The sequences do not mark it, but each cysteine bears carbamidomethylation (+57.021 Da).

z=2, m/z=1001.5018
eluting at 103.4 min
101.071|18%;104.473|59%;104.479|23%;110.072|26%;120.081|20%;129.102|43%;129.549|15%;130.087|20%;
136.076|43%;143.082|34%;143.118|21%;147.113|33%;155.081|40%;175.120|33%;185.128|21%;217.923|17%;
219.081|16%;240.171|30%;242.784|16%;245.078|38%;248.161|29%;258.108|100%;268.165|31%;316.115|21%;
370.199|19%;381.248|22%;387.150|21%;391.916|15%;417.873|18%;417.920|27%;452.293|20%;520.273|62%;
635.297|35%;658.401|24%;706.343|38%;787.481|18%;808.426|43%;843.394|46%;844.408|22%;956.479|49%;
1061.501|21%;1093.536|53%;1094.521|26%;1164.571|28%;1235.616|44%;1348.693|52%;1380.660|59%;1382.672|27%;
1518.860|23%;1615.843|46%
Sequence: AADEPGILAAHLHADGSQTK
P(correct): 99%
Modifications: none | Formula: C85H136N26O30 | Error: -1.3 ppm | Explained intensity: 62% | Backbone bonds with an ion: 14 of 19 | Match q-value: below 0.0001 | From protein: Beta-ketoacyl-[acyl-carrier-protein] synthase III (fabH, Q7WD20) | Location: 179-198 | Species: Bordetella bronchiseptica | Observed mass: 2000.989 Da | Residues whose order the peaks leave open: P5-I7, G16-Q18
Identified fragments: 147.113 y1, 248.161 y2, 520.273 y5, 635.297 y6, 706.343 y7, 843.394 y8, 956.479 y9, 1093.536 y10, 1164.571 y11, 1235.616 y12, 1348.693 y13, 1615.843 y16, 808.426 y16++, 143.082 b2, 258.108 b3, 387.150 b4, 129.102 y1-H2O, 130.087 y1-NH3, 155.081 internal-PG, 185.128 internal-LA, 245.078 internal-DE, 268.165 internal-PGI, 316.115 internal-ADE, 381.248 internal-PGIL, 101.071 Q immonium, 110.072 H immonium

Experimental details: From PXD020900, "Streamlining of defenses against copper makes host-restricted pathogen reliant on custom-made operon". Taxonomy: Bordetella bronchiseptica. The sample: material: cells; medium: Stainer-Scholte medium. Proteins were subjected to digestion with trypsin. MS/MS acquired on Q Exactive.